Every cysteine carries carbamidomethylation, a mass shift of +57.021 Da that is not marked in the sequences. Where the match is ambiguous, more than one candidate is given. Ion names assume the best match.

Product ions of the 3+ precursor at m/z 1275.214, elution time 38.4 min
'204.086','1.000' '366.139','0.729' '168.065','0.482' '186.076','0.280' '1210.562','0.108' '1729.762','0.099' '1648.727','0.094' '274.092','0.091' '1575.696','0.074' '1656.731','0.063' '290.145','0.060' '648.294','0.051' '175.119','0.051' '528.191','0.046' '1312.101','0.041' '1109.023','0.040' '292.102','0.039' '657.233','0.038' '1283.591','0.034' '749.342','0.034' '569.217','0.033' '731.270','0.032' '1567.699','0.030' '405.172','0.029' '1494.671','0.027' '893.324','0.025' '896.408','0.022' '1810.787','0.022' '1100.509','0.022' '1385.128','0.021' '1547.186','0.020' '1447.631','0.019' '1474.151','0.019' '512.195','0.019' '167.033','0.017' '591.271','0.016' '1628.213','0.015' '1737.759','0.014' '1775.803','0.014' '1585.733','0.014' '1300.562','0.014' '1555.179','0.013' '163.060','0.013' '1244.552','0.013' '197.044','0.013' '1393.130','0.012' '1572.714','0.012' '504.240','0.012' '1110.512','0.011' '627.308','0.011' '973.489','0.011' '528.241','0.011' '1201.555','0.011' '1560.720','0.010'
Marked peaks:
HexNAc 204.086
HexHexNAc 366.139
HexNAc-2H2O 168.065
HexNAc-H2O 186.076
Y1²⁺ 1210.562
y2 290.145
y6 648.294
y1 175.119
Hex2HexNAc 528.191
Y2²⁺ 1312.101
Y0²⁺ 1109.023
Y1+Fuc²⁺ 1283.591
y7 749.342
y3 405.172
y8 896.408
Y2+Fuc²⁺ 1385.128
Y4²⁺ 1474.151
HexHexNAcFuc 512.195
y5 591.271
Y5²⁺ 1555.179
y11 1244.552
Y3²⁺ 1393.130
y14 1572.714
y4 504.240
b8-H2O 627.308
b11 973.489
b7-H2O 528.241
Ranking:
1. SLGSGGSVSQLFSNFTGSVDDR plus an N-glycan near 1607 Da; its composition is open: 90%

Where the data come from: Cleavage enzyme: trypsin. The fragmentation method was HCD.